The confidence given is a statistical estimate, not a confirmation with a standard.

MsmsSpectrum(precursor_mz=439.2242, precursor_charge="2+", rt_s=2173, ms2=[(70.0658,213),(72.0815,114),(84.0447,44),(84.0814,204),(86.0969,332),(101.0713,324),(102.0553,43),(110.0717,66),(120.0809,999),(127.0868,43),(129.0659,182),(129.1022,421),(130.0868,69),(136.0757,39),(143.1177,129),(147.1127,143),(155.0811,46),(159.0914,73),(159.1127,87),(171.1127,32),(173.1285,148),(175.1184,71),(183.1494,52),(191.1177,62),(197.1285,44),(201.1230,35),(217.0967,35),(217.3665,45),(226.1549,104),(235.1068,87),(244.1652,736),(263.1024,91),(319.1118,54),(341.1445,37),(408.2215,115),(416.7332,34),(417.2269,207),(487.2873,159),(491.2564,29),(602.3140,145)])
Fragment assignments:
147.1127 → y1+ +K
244.1652 → y2+ +P
487.2873 → y5+ +GSV
602.3140 → y6+ +D
129.0659 → b2+ +GA
129.1022 → y1-H2O+
130.0868 → y1-NH3+
226.1549 → y2-H2O+
101.0713 → a2+
197.1285 → int VP
235.1068 → int FD-CO
263.1024 → int FD
70.0658 → immonium P
72.0815 → immonium V
84.0814 → immonium K-NH3
120.0809 → immonium F
Best hit: GAFDGSVPK
Certainty: 0.99
Close rivals: none close
PTMs: none | Elemental formula: C39H60N10O13 | Calculated mass: 876.4341 Da | Matched intensity: 68% | Cleavages seen: 5 of 8 | Protein's organism: Mus musculus | Precursor neutral mass: 876.434 Da | Order taken from the database: G1-A2, G5-V7

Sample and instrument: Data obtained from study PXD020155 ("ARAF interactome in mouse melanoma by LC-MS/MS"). Organism of origin: Mus musculus. Sample details: strain: NRAS-mutated mouse melanoma cells; material: cultured melanoma cells; medium: HAM F-12 with 10% fetal bovine serum; extract: anti-ARAF immunoprecipitation, on-bead tryptic digest. The digesting enzyme was trypsin. Fragmentation by HCD; spectra measured on Q Exactive HF-X.